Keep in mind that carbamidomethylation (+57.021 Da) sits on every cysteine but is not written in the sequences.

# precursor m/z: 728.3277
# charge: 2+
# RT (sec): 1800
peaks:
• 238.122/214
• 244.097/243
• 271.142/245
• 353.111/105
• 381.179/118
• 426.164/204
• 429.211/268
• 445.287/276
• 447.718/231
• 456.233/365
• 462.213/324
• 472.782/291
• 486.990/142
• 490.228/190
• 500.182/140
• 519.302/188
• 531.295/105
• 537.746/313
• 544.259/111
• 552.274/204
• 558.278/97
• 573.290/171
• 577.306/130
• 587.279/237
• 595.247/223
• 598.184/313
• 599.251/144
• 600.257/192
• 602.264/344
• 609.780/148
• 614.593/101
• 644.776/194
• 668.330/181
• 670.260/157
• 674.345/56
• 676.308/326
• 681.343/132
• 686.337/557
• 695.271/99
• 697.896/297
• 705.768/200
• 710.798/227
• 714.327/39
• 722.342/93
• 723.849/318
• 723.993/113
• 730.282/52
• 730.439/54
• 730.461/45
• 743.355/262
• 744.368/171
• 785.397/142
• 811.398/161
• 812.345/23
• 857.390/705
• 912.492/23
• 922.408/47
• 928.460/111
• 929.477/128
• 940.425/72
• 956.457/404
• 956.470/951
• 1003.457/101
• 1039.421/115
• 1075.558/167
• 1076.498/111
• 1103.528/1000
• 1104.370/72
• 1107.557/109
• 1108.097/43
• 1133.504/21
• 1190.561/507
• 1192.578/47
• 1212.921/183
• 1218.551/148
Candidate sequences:
- SRWQQGNVFSCS: 99%
Calculated mass: 1454.6361 Da; Precursor error: +3.3 ppm; Bond coverage: 7 of 11; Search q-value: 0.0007; Neutral mass: 1454.641 Da
Peak assignments: 353.111 y3, 500.182 y4, 599.251 y5, 558.278 b4, 686.337 b5, 743.355 b6, 857.390 b7, 429.211 b7 2+, 956.470 b8, 1103.528 b9, 552.274 b9 2+, 1190.561 b10, 695.271 y6-H2O, 676.308 y11-NH3 2+, 668.330 b5-H2O, 587.279 b10-NH3 2+, 271.142 internal-GNV

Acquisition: Digestion protease: trypsin. Spectrometer: Q Exactive.